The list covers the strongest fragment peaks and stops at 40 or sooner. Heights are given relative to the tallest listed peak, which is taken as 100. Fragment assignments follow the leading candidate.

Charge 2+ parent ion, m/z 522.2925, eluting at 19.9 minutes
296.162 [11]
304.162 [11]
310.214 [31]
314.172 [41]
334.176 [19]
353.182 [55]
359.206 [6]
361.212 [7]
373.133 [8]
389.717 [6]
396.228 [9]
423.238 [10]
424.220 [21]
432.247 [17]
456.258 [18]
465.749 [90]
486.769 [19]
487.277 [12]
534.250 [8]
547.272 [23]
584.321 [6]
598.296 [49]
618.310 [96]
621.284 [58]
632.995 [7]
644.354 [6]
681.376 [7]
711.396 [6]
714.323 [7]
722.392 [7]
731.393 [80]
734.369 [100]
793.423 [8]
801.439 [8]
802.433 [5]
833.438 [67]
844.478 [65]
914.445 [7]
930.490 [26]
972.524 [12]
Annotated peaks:
304.16 y2
534.25 y4
621.28 y5
734.37 y6
833.44 y7
930.49 y8
465.75 y8²⁺
310.21 b3
ID: LPVLSTEER - 0.99
Theoretical neutral mass: 1042.5659 Da; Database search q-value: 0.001; Species: Myxococcus xanthus; Neutral mass: 1042.570 Da; Order not shown by the fragments: T6-E7, E8-R9

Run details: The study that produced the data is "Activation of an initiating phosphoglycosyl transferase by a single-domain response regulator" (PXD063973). The biological source of the sample is Myxococcus xanthus DK 1622. The study asks how the phosphorylated single-domain response regulator EpsW activates exopolysaccharide biosynthesis in Myxococcus xanthus. It compares whole-cell proteomes of an epsW deletion mutant and wild type, and uses MiniTurbo proximity labelling (mTurbo-EpsW versus an sfGFP-mTurbo control) in wild type, difE and difD difG mutant backgrounds to find EpsW interaction partners. Sample conditions: strain: DK1622 background; material: cells. Enzyme: trypsin. Instrument: Orbitrap Exploris 480, HCD.